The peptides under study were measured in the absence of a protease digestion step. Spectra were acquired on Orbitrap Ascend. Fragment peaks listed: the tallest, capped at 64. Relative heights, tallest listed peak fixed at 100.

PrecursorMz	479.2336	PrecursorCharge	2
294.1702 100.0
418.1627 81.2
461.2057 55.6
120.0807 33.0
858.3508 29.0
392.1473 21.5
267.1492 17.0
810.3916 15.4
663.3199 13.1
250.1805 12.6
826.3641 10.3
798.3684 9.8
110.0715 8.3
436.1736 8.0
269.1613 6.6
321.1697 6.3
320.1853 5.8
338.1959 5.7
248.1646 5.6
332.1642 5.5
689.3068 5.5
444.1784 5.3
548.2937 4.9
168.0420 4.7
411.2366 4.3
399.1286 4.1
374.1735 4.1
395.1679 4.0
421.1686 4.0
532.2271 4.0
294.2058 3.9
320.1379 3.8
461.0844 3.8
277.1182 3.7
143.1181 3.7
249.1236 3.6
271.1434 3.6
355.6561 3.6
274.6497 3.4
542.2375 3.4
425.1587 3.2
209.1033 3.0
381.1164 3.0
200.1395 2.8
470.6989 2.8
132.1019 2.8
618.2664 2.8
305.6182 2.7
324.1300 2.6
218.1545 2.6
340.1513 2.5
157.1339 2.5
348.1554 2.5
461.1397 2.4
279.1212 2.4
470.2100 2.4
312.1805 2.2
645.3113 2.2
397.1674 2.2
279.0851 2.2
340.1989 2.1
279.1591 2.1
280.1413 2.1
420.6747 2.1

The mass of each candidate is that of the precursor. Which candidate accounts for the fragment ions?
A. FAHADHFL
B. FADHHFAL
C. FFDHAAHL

C
Series b and y, matched ions: 5 for A, 3 for B and 12 for C.

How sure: 99%
What each peak is:
m/z 120.0807: immonium F
m/z 267.1492: a(2)
m/z 810.3916: y(7)
m/z 663.3199: y(6)
m/z 826.3641: b(7)
m/z 798.3684: a(7)
m/z 110.0715: immonium H
m/z 269.1613: y(2)
m/z 332.1642: y(6)²⁺
m/z 689.3068: b(6)
m/z 548.2937: y(5)
m/z 411.2366: y(4)
m/z 395.1679: internal DHAA
m/z 274.6497: y(5)²⁺
m/z 132.1019: y(1)
m/z 618.2664: b(5)
m/z 324.1300: internal DHA
m/z 645.3113: y(6)-H2O
m/z 340.1989: y(3)
m/z 280.1413: internal HAA